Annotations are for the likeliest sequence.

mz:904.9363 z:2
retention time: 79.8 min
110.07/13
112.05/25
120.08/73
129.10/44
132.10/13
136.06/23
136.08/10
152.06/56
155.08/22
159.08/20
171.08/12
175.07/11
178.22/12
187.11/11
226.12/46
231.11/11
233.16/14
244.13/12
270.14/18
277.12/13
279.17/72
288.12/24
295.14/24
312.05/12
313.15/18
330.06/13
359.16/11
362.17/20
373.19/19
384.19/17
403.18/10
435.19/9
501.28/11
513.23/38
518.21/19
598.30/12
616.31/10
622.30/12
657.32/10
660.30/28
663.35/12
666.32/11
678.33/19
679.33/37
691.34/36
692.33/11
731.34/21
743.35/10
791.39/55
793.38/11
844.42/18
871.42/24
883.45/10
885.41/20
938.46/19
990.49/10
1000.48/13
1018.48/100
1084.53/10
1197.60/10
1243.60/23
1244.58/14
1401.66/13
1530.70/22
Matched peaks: 132.10 y1+ | 279.17 y2+ | 791.39 y8+ | 938.46 y9+ | 175.07 b2+ | 403.18 b4+ | 518.21 b5+ | 743.35 b7+ | 871.42 b8+ | 1018.48 b9+ | 1243.60 b12+ | 622.30 b12++ | 1401.66 b14+ | 1530.70 b15+ | 270.14 b3-H2O+ | 1000.48 b9-H2O+ | 692.33 b14-H2O++ | 990.49 a9+ | 226.12 int. PGA | 288.12 int. SAE | 313.15 int. PGAS | 359.16 int. DDK | 373.19 int. PQF | 384.19 int. PGASA | 435.19 int. SAEF | 501.28 int. KPQF | 513.23 int. PGASAE | 598.30 int. PQFPGA | 120.08 immonium F
Assignment: SSLDDKPQFPGASAEFI (prob. 99%)
Mods: none | Theoretical neutral mass: 1807.8628 Da | Bonds covered: 10 of 16 | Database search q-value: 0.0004 | Protein match: 2-oxoisovalerate dehydrogenase subunit alpha, mitochondrial (BCKDHA, P12694) | Residues: 46-62 | Species: Homo sapiens | Precursor neutral mass: 1807.858 Da | Order taken from the database: L3-D4, K6-P7, P10-A12, S13-A14

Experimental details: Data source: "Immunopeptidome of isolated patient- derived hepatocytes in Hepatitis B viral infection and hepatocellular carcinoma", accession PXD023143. The sample originates from Homo sapiens. Conditions of this sample: extract: HLA-I bound peptides (immunoprecipitation). Proteolytic digestion was not part of the sample preparation. Data were collected with HCD fragmentation on Orbitrap Fusion Lumos.